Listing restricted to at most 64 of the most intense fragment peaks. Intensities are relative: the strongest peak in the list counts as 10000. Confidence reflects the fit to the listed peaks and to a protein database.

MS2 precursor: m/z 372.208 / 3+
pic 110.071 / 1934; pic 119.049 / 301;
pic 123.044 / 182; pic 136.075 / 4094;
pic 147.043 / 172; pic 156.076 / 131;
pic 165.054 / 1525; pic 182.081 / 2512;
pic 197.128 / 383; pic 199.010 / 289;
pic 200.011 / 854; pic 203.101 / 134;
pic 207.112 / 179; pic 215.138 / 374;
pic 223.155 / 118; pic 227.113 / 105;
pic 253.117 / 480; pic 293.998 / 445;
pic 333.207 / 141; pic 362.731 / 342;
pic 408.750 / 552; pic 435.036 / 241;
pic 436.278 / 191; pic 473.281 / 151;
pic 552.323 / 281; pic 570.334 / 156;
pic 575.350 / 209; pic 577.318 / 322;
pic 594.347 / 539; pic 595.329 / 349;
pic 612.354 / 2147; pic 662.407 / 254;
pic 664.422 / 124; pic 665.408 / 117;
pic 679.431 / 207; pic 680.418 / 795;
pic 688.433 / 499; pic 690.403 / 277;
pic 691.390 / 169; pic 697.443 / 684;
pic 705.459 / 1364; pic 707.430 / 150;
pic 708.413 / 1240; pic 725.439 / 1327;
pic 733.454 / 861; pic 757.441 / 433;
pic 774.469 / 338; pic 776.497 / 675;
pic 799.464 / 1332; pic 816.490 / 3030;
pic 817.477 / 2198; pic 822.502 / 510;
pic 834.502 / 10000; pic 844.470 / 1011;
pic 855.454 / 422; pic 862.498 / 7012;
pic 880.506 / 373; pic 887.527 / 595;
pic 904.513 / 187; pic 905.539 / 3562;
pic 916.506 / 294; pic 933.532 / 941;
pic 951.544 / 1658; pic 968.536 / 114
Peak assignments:
182.081  y1 +Y
253.117  y2 +A
612.354  b5
725.439  b6 +L
862.498  b7 +H
933.532  b8 +A
855.454  y7-NH3
968.536  y8-NH3
594.347  b5-H2O
595.329  b5-NH3
707.430  b6-H2O
708.413  b6-NH3
916.506  b8-NH3
215.138  a2
697.443  a6
834.502  a7
905.539  a8
110.071  immonium H
136.075  immonium Y
Peptide matches:
1. ELRGRLHAY, probability 0.98
Elemental formula: C49H79N17O13
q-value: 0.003
Observed mass: 1113.602 Da
Order not fixed by the main ion series: E1-R5

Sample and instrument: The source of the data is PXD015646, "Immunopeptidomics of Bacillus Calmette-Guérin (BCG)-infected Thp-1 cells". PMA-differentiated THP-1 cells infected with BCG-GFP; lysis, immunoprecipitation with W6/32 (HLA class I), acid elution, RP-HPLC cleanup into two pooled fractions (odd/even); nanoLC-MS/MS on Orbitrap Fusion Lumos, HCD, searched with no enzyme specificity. Sample conditions: organism: Homo sapiens infected with Mycobacterium bovis BCG; strain: THP-1; material: macrophage-like cells (PMA-differentiated); treatment: infection with BCG-GFP; extract: HLA class I-bound peptides (W6/32 immunoprecipitation); fraction: pooled even HPLC fractions. No digest: the peptides were measured without adding a protease. Spectrometer: Orbitrap Fusion Lumos.